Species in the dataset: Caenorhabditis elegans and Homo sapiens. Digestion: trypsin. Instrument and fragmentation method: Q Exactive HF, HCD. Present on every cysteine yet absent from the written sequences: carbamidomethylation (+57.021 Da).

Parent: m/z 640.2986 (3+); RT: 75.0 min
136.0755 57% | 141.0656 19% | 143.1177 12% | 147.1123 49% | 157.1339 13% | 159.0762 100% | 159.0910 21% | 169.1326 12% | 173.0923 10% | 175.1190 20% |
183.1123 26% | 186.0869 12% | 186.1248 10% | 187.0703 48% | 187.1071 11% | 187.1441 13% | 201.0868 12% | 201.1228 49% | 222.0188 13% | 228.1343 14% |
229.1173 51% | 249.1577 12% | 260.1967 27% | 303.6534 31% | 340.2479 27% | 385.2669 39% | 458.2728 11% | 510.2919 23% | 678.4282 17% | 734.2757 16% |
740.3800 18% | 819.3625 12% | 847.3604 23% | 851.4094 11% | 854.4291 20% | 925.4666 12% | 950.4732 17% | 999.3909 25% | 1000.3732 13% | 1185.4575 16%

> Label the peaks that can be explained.
159.0762 (a2), 136.0755 (Y immonium), 147.1123 (y1), 187.0703 (b2), 260.1967 (y2), 847.3604 (b7), 510.2919 (y4), 854.4291 (y7), 740.3800 (y6), 734.2757 (b6), 819.3625 (a7), 186.0869 (AN internal), 925.4666 (y8), 201.0868 (AE internal), 173.0923 (AE-CO internal)

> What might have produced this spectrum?
DAEM(+15.99)DRIFANTESYLK
ID confidence: confident

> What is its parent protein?
Nuclear cap-binding protein subunit 1 (NCBP1, Q09161, Homo sapiens), residues 189 to 204.

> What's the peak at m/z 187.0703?
m/z 187.0703 represents b2, namely the first 2 residues (DA), charge 1+.

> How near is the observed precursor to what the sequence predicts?
The deviation from the calculated m/z of 640.2999 is -2.0 ppm.